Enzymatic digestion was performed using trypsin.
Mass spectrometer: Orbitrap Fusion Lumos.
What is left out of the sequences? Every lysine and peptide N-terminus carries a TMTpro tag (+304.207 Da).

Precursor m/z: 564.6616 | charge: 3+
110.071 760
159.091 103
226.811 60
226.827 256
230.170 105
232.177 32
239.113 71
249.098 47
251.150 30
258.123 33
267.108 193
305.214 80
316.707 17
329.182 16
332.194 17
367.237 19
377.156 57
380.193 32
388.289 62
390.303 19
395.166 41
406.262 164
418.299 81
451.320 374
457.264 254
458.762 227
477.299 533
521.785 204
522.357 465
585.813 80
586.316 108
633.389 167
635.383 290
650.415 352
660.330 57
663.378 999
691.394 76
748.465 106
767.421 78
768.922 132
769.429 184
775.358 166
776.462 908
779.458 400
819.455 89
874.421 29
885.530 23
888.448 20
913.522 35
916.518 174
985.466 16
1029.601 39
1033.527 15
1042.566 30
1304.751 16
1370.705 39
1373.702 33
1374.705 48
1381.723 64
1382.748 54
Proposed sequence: TAWIHEQAK [99%]
Theoretical neutral mass: 1690.9652 Da | Share of listed intensity explained: 80% | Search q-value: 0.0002 | Measured neutral mass: 1690.963 Da | Residues the ladder does not order: none
Fragment ions: imm H (110.071), imm W (159.091), internal HE-CO (239.113), internal HE-H2O (249.098), internal IH (251.150), internal AW (258.123), internal HE (267.108), tag ion (305.214), internal HEQ-H2O (377.156), internal IHE (380.193), internal HEQ (395.166), b1 (406.262), y1 (451.320), b5++ (457.264), y5++ (458.762), b2 (477.299), b6++ (521.785), y2 (522.357), b7++ (585.813), b7++ iso1 (586.316), y3-NH3 (633.389), a3 (635.383), y3 (650.415), b3 (663.378), a4 (748.465), b4 (776.462), y4 (779.458), a5 (885.530), b5 (913.522), y5 (916.518), y6 (1029.601), b6 (1042.566)